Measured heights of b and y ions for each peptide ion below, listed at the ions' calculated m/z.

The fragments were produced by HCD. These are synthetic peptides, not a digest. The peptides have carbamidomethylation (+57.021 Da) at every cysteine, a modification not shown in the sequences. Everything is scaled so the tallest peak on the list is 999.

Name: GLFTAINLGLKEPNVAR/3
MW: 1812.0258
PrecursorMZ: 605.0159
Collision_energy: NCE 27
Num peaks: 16
171.113 162 b2
318.181 79 b3
419.229 23 b4
492.285 67 y9(2+)
548.827 26 y10(2+)
556.320 106 y5
605.849 274 y11(2+)
662.391 389 y12(2+)
685.363 87 y6
697.909 790 y13(2+)
748.433 999 y14(2+)
813.458 225 y7
821.967 935 y15(2+)
830.477 168 b8
983.563 82 y9
1210.690 22 y11

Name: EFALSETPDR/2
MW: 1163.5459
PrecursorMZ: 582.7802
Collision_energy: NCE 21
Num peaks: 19
175.119 16 y1
277.118 143 b2
290.146 9 y2
348.155 239 b3
352.664 9 y6(2+)
387.199 224 y3
409.206 67 y7(2+)
444.725 50 y8(2+)
461.239 111 b4
488.246 254 y4
518.259 25 y9(2+)
548.271 40 b5
617.289 288 y5
677.314 21 b6
704.321 999 y6
778.362 23 b7
817.405 254 y7
888.442 278 y8
1035.510 3 y9

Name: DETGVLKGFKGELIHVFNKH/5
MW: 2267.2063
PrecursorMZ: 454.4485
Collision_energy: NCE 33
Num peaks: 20
156.077 999 y1
245.077 105 b2
284.172 24 y2
322.679 50 y5(2+)
391.209 71 y6(2+)
441.251 13 y11(3+)
447.751 22 y7(2+)
502.214 11 b5
504.293 13 y8(2+)
509.281 117 y13(3+)
545.283 112 y4
551.979 79 y14(3+)
568.814 17 y9(2+)
589.674 82 y15(3+)
597.325 74 y10(2+)
641.704 66 y17(3+)
644.352 64 y5
661.372 40 y11(2+)
763.417 39 y13(2+)
781.410 39 y6

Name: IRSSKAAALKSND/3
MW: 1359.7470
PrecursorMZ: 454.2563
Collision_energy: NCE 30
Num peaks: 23
134.045 250 y1
248.088 84 y2
270.192 50 b2
286.679 262 b5(2+)
322.198 999 b6(2+)
335.120 76 y3
357.224 43 b3
357.716 530 b7(2+)
393.235 152 b8(2+)
444.257 332 b4
449.777 160 b9(2+)
463.215 405 y4
513.825 187 b10(2+)
557.341 204 b11(2+)
572.352 792 b5
576.299 545 y5
614.362 122 b12(2+)
643.389 283 b6
647.336 674 y6
718.373 428 y7
785.463 66 b8
789.410 100 y8
898.547 51 b9

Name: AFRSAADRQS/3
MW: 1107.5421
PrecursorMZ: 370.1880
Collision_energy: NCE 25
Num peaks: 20
106.050 91 y1
188.111 11 b3(2+)
219.113 17 b2
231.627 20 b4(2+)
267.145 54 b5(2+)
302.664 10 b6(2+)
375.214 35 b3
390.210 104 y3
438.228 103 b8(2+)
445.726 378 y8(2+)
462.246 101 b4
502.257 79 b9(2+)
505.237 302 y4
519.260 999 y9(2+)
533.283 218 b5
576.274 272 y5
604.320 20 b6
647.311 22 y6
719.347 12 b7
734.343 21 y7

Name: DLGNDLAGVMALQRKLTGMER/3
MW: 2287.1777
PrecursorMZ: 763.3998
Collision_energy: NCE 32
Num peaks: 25
175.119 73 y1
229.118 189 b2
286.140 62 b3
304.162 7 y2
400.183 64 b4
492.223 13 y4
495.779 12 y8(2+)
515.210 76 b5
559.809 17 y9(2+)
593.271 29 y5
616.351 36 y10(2+)
628.294 25 b6
651.869 64 y11(2+)
699.331 12 b7
706.355 17 y6
717.389 221 y12(2+)
766.924 87 y13(2+)
795.434 823 y14(2+)
830.953 999 y15(2+)
834.450 15 y7
855.421 5 b9
887.495 404 y16(2+)
945.008 257 y17(2+)
1002.030 131 y18(2+)
1030.541 533 y19(2+)

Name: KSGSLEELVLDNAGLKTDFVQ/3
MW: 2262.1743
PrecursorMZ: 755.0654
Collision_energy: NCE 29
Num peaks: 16
147.076 999 y1
246.145 98 y2
422.724 21 b8(2+)
472.258 22 b9(2+)
602.314 33 b6
678.854 54 b13(2+)
731.357 66 b7
737.383 98 y6
844.441 126 b8
907.488 91 y8
935.991 147 b18(2+)
943.509 194 b9
1009.526 102 b19(2+)
1056.594 52 b10
1059.060 98 b20(2+)
1171.620 33 b11

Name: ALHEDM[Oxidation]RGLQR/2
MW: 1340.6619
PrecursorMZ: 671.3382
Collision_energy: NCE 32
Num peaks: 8
175.119 999 y1
322.187 785 b3
388.713 815 y6(2+)
451.230 278 b4
473.283 364 y4
566.257 871 b5
579.278 132 y9(2+)
776.420 416 y6

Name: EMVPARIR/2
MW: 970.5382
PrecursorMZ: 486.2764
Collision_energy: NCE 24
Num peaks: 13
175.119 381 y1
261.090 704 b2
288.203 42 y2
306.701 780 y5(2+)
356.235 320 y6(2+)
360.159 135 b3
399.221 37 b7(2+)
421.755 970 y7(2+)
515.341 28 y4
612.394 999 y5
684.350 82 b6
711.462 105 y6
797.434 266 b7

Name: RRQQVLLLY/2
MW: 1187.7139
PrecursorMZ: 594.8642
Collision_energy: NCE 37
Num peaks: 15
182.081 285 y1
285.167 182 b4(2+)
295.165 319 y2
313.210 50 b2
334.701 321 b5(2+)
391.243 999 b6(2+)
441.268 70 b3
447.785 995 b7(2+)
504.327 325 b8(2+)
569.327 37 b4
668.395 71 b5
748.460 18 y6
781.479 148 b6
894.563 140 b7
1032.620 32 y8